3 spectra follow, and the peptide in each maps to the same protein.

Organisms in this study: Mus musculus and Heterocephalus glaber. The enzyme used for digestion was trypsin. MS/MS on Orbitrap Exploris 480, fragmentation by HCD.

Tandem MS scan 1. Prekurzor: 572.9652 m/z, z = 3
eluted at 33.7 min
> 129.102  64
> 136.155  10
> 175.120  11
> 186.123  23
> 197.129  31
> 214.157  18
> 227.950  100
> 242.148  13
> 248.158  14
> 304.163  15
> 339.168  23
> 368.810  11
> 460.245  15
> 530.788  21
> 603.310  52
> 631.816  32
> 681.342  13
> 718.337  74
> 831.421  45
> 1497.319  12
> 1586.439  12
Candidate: QLNVSDTKIDGIEER
Confidence: secure, 99%
Other contenders: none close
What each peak is: 175.12 y1, 214.16 a2, 242.15 b2, 304.16 y2, 339.17 b3-17, 530.79 y9(2+), 603.31 y5, 631.82 y11(2+), 681.34 y12(2+), 718.34 y6, 831.42 y7

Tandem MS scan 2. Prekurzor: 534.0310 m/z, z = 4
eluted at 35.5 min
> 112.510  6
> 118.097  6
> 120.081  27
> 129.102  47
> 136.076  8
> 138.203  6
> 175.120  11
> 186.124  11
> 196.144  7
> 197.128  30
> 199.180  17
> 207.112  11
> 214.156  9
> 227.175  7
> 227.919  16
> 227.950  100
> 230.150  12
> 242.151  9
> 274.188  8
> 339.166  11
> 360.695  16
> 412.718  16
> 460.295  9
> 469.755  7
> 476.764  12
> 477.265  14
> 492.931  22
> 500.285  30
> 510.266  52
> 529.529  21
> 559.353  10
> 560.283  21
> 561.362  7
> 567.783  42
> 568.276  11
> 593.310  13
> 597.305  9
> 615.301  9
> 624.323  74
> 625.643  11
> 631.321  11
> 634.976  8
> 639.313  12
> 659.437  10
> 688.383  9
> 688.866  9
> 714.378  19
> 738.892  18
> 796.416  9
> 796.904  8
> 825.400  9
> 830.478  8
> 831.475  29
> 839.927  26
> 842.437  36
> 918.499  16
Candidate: QLNVSDTKIDGIEERYPR
Confidence: secure, 99%
Other contenders: none close
What each peak is: 136.08 imm Y, 175.12 y1, 214.16 a2, 230.15 int(TK), 242.15 b2, 339.17 b3-17, 360.70 y5(2+), 492.93 y12(3+), 500.29 b9(2+), 510.27 y8(2+), 529.53 precursor-18(4+), 560.28 y14(3+), 567.78 y9(2+), 593.31 y15(3+), 624.32 y10(2+), 631.32 y16(3+), 639.31 b6-18, 688.38 y11(2+), 738.89 y12(2+), 796.42 y13(2+), 839.93 y14(2+)

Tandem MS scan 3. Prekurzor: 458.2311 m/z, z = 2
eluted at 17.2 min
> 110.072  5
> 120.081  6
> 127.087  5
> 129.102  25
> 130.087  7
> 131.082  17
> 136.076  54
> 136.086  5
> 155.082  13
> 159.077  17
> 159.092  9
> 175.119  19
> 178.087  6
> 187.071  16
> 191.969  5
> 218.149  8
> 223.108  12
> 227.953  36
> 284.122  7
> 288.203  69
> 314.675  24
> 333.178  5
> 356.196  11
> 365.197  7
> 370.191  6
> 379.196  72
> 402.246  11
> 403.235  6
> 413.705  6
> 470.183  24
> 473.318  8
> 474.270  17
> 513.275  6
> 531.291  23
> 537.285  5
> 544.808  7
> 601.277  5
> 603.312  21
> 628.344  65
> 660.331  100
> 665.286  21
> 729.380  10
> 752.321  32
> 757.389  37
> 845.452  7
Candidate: ASPGEADLR
Confidence: secure, 99%
Other contenders: none close
What each peak is: 127.09 int(PG-28), 131.08 a2, 155.08 int(PG), 159.08 b2, 175.12 y1, 187.07 int(GE), 288.20 y2, 370.19 y7-18(2+), 379.20 y7(2+), 403.24 y3, 413.71 y8-18(2+), 474.27 y4, 603.31 y5, 660.33 y6, 757.39 y7

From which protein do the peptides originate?
FAS-associated death domain protein (Fadd, G5BSS5, Heterocephalus glaber).

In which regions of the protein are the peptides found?
ASPGEADLR (90-98), QLNVSDTKIDGIEER (118-132), QLNVSDTKIDGIEERYPR (118-135).

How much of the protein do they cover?
14% of the protein: 27 of 197 residues.